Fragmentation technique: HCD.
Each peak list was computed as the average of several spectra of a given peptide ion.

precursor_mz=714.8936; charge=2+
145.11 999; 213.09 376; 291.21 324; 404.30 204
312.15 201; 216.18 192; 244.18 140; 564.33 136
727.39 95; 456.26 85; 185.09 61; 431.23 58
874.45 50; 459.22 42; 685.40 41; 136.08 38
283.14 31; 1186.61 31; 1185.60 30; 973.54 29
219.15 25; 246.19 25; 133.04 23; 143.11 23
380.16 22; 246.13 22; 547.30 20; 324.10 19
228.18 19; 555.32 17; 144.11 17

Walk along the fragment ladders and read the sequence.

The precursor ion at m/z 714.8936 carries charge 2+, so its neutral mass is 1427.773 Da.

From a start of water plus a proton (19.018), the y ions read from the C-terminal end:
y1 291.21: +272.19 = K(+144.10)
y2 404.30: +113.09 = L/I
y(n) 564.33: +160.03 = possibly C + G (order not shown)
y(n) 727.39: +163.06 = Y
y(n) 874.45: +147.06 = F
y(n) 1185.60: +311.15 = a gap, not read here
From the last y ion up to MH+: 243.18 = V with the terminal +144.10

b ladder as read from the N-terminus, with a proton (1.007) as the base:
b1 244.18: +243.17 = V with the terminal +144.10
b3 456.26: +212.08 = possibly D + P (order not shown)
b4 555.32: +99.06 = V

What the steps support is [+144.1021]-V<gap 212.08>VFY<gap 160.03>LK[+144.1021]; they leave the rest open. L is written for L/I.

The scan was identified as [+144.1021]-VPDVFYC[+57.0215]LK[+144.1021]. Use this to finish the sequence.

- PD: calculated 212.080, observed 212.08
- C[+57.0215]: calculated 160.031, observed 160.03
Peptide mass: 1427.773 Da (calculated).

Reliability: very strong
Fragment annotation:
291.21: y1
404.30: y2
564.33: y3
727.39: y4
874.45: y5
1185.60: y8
244.18: b1
456.26: b3
555.32: b4
547.30: y3-NH3
216.18: a1
185.09: PD-CO internal
213.09: PD internal
312.15: PDV internal
324.10: YC[+57.0215] internal
459.22: PDVF internal
133.04: imm(C(cam))
136.08: imm(Y)
145.11: whole tag
1186.61: y8 iso1